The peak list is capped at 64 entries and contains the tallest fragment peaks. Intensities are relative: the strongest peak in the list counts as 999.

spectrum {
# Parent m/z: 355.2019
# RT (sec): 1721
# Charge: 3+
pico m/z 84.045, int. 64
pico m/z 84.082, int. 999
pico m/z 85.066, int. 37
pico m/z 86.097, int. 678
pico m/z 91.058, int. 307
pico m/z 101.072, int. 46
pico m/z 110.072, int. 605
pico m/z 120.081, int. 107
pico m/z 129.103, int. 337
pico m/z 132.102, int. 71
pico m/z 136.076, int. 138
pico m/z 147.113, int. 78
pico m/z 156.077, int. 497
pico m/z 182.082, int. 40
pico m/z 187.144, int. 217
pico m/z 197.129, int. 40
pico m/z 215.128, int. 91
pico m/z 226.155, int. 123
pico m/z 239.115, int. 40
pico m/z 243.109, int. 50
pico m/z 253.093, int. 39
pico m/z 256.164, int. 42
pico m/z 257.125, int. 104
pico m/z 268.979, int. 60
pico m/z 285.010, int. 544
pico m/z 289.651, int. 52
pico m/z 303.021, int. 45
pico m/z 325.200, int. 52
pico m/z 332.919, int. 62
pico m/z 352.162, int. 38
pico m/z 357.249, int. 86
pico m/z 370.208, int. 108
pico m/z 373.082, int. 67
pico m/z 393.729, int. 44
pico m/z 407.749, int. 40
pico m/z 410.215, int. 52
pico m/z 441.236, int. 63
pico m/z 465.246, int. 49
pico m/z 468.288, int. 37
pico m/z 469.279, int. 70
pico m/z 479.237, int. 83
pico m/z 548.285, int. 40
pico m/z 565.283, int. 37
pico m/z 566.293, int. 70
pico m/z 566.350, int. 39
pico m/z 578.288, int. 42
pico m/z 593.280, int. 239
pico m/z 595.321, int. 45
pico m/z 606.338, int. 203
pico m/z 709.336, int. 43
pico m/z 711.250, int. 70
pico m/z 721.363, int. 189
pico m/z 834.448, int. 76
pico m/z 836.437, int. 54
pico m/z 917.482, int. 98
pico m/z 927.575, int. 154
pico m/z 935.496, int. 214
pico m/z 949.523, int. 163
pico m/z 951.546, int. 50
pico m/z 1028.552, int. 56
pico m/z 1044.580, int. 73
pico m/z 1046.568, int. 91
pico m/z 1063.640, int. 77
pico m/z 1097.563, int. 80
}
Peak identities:
156.077 → y1+ +H
257.125 → y2+ +T
370.208 → y3+ +L
469.279 → y4+ +V
606.338 → y5+ +H
721.363 → y6+ +D
834.448 → y7+ +L
935.496 → y8+ +T
595.321 → b5+
239.115 → y2-H2O+
917.482 → y8-H2O+
441.236 → b4-NH3+
578.288 → b5-NH3+
289.651 → b5-NH3++
352.162 → DHV internal
465.246 → LDHV internal
84.082 → imm K-NH3
86.097 → imm L/I
110.072 → imm H
Suggested sequence: KTLDHVLTH (secure)
Backbone bonds with an ion: 8 of 8 | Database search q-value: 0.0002 | Observed mass: 1062.584 Da

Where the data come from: Sample: Homo sapiens. Enzyme field: none; sample not digested. Data were collected on Q Exactive HF.